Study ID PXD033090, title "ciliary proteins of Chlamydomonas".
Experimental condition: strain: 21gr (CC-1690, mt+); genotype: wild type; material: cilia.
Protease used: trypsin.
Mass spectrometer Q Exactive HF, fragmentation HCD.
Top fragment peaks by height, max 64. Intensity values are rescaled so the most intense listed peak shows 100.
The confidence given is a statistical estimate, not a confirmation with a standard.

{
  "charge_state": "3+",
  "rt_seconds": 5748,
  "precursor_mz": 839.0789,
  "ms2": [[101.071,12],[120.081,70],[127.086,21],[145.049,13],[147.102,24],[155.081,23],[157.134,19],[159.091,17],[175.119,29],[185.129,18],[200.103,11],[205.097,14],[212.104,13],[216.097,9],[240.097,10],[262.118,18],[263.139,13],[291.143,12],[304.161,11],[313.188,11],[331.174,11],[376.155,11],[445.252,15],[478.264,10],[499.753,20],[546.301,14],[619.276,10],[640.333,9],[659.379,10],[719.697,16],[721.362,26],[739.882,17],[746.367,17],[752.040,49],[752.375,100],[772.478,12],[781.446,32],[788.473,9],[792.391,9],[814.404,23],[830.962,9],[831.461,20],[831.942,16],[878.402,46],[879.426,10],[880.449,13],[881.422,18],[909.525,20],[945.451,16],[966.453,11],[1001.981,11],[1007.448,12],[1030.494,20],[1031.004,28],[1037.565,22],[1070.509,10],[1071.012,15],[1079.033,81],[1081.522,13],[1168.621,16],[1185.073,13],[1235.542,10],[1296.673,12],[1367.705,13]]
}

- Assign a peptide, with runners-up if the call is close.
  FGGPPGLQNRPWQNSSAPYTGQR, 99%

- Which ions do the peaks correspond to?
  imm. Q	101.071
imm. F	120.081
imm. W	159.091
y_1+	175.119
b_2+	205.097
int(GGP)	212.104
b_3+	262.118
y_6+	721.362
y_20+++	752.040
y_20+++ isotope	752.375
y_7+	792.391
y_8+	879.426
y_15++	881.422
y_16++	945.451
y_9+	966.453
y_17++	1001.981
y_18++	1030.494
y_18++ isotope	1031.004
y_19-NH3++	1070.509
y_19-NH3++ isotope	1071.012
y_19++	1079.033